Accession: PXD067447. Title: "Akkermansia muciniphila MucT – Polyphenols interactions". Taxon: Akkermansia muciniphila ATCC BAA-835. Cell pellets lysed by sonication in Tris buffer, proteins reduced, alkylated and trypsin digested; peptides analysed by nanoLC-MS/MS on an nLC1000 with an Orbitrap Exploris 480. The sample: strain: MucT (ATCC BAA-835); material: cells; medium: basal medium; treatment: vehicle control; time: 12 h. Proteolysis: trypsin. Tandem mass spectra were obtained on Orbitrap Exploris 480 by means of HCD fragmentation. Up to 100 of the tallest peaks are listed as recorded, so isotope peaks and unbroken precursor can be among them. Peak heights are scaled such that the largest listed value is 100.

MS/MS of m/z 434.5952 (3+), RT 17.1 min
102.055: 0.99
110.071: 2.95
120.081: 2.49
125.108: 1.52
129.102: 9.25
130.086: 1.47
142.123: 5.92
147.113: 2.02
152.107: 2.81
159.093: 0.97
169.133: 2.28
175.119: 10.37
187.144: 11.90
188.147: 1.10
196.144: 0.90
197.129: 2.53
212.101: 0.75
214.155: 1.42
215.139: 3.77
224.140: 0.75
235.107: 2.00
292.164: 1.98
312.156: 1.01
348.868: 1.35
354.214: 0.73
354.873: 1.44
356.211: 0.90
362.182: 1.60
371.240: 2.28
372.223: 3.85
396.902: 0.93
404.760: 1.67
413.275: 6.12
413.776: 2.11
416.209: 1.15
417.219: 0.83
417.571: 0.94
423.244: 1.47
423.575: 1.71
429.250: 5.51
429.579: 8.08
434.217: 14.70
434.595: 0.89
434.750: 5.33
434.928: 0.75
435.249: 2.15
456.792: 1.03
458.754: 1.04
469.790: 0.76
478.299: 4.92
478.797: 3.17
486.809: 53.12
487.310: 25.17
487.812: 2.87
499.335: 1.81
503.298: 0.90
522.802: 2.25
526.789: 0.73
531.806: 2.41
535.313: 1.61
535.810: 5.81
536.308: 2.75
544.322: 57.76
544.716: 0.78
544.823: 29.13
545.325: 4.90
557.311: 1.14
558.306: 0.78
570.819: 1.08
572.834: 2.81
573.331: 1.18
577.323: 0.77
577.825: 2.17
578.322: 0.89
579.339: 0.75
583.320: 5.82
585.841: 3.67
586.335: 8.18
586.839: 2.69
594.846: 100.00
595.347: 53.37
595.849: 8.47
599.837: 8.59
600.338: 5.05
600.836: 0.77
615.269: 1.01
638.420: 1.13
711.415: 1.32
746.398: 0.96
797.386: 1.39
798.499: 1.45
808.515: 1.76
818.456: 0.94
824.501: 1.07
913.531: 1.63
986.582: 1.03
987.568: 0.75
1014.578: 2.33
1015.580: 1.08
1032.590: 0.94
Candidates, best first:
#1 LTDFGIRKPVR (99%)
Modifications: none | Chemical formula: C59H100N18O15 | Error: +1.7 ppm | Matched intensity: 74% | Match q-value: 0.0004 | From protein: Glycosyl transferase family 51 (Amuc_2122, B2UPQ3) | Protein's organism: Akkermansia muciniphila | Observed mass: 1300.764 Da | Stretches of unproven order: G5-R7, P9-V10
Fragment annotation: y10^2+ 594.846, y9^2+ 544.322, y10^2+ isotope 595.347, y8^2+ 486.809, y9^2+ isotope 544.823, y8^2+ isotope 487.310, a2 187.144, y1 175.119, y10^2+ 2nd isotope 595.849, y10-NH3^2+ 586.335, y7^2+ 413.275, y9-NH3^2+ 535.810, y8-NH3^2+ 478.299, y9^2+ 2nd isotope 545.325, b2 215.139, y10-H2O^2+ 585.841, y8-NH3^2+ isotope 478.797, y8^2+ 2nd isotope 487.812, y9-NH3^2+ isotope 536.308, y10-NH3^2+ isotope 586.839, b2-H2O 197.129, Imm-F 120.081, y3 371.240, y7^2+ isotope 413.776, y4 499.335, y7-NH3 808.515, y7-NH3^2+ 404.760, b8-H2O 913.531, y9-H2O^2+ 535.313, a2 isotope 188.147, b3-H2O 312.156, y10^3+ 396.902, p^3+ 434.595, p^3+ isotope 434.928, y3-NH3 354.214